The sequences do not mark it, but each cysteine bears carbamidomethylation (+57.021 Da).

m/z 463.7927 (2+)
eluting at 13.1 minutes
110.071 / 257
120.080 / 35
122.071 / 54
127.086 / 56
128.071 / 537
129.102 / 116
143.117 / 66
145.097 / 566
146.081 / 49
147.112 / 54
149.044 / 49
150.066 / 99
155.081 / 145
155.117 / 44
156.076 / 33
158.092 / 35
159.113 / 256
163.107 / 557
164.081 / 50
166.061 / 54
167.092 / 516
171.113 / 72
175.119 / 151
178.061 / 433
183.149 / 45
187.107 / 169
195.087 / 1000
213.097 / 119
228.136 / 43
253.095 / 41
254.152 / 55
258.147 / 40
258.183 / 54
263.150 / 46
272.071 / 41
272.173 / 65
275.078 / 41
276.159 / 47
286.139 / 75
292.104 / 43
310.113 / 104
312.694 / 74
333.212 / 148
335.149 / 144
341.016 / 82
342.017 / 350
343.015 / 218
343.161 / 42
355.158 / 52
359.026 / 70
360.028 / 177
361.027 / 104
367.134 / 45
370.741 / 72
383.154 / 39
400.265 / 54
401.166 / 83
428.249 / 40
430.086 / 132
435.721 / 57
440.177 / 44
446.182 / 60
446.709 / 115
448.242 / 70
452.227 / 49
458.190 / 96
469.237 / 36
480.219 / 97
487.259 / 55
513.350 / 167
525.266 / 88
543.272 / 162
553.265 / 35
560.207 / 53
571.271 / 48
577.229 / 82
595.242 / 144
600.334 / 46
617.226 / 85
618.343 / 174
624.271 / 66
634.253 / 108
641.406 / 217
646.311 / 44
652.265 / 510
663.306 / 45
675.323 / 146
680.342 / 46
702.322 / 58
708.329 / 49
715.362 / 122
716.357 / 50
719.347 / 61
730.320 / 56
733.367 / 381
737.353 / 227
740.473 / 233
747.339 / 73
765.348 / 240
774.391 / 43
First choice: SVVQLKPR (confidence 0.90)
Modifications: none
Calculated monoisotopic mass: 925.5709 Da
Matched intensity: 12%
Protein: Microtubule actin crosslinking factor 1 (MACF1, A0AAA9T0L5)
Protein positions: 886-893
Taxon: Bos taurus
Measured neutral mass: 925.571 Da
Peak annotations:
- y1-NH3+, 158.092
- a2+, 159.113
- y1+, 175.119
- b2+, 187.107
- a3+, 258.183
- y2+, 272.173
- y5-NH3++, 312.694
- y6++, 370.741
- y3+, 400.265
- y4+, 513.350
- y5+, 641.406
- y6+, 740.473

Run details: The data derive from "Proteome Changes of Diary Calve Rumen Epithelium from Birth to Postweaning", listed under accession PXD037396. Sampled organism(s): Bos taurus. Conditions of this sample: strain: Holstein; material: rumen epithelium. Proteolytic enzyme: trypsin. The fragmentation method was HCD, and the measurements were made on Q Exactive HF.